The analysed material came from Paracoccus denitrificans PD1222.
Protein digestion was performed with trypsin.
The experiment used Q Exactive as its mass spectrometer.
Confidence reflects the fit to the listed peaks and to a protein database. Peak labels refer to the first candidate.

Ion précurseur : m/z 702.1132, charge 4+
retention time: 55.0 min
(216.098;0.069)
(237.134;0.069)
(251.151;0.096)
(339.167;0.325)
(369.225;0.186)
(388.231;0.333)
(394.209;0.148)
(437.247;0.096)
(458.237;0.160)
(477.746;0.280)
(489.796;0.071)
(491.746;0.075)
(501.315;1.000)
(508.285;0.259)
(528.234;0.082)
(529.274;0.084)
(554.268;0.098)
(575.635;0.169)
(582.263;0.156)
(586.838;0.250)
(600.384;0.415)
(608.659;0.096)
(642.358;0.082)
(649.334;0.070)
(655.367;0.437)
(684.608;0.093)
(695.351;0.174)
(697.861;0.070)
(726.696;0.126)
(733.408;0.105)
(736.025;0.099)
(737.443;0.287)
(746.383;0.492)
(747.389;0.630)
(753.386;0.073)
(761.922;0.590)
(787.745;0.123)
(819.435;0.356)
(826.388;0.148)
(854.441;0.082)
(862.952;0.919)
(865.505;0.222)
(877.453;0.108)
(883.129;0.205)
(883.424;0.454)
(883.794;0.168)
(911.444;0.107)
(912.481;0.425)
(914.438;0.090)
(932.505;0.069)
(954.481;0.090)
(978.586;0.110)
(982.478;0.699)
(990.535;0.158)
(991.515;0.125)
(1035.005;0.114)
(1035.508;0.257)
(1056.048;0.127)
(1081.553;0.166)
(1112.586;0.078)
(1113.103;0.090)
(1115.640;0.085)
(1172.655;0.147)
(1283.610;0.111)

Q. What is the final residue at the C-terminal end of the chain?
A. R = arginine.

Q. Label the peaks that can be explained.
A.
y4 388.231
y5 +I 501.315
y6 +V 600.384
y7 +H 737.443
y7²⁺ 369.225
y8 +Q 865.505
y9 +I 978.586
y9²⁺ 489.796
y10 +H 1115.640
y11²⁺ +G 586.838
y12²⁺ +H 655.367
y12³⁺ 437.247
y14²⁺ +GV 733.408
y15²⁺ +G 761.922
y15³⁺ 508.285
y16²⁺ +D 819.435
y17²⁺ +S 862.952
y17³⁺ 575.635
y18²⁺ +V 912.481
y18³⁺ 608.659
y20²⁺ +GV 990.535
y21²⁺ +M 1056.048
y22²⁺ +L 1112.586
y23³⁺ +H 787.745
y27³⁺ 883.129
b3 +ASG 216.098
b7 582.263
b8 +L 695.351
b9 +M 826.388
b11 +GV 982.478
b11²⁺ 491.746
b12 +V 1081.553
b14 +SD 1283.610
b20²⁺ 914.438
b22²⁺ +IQ 1035.005
b23³⁺ +H 736.025
y17-NH3²⁺ 854.441
a7 554.268
a11 954.481
prec-NH3⁴⁺ 697.861
VH internal 237.134
HL internal 251.151
b22²⁺ M+1 1035.508

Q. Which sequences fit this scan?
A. ASGGTAHLMGVVSDGGVHGHIQHVIAAAR [99%]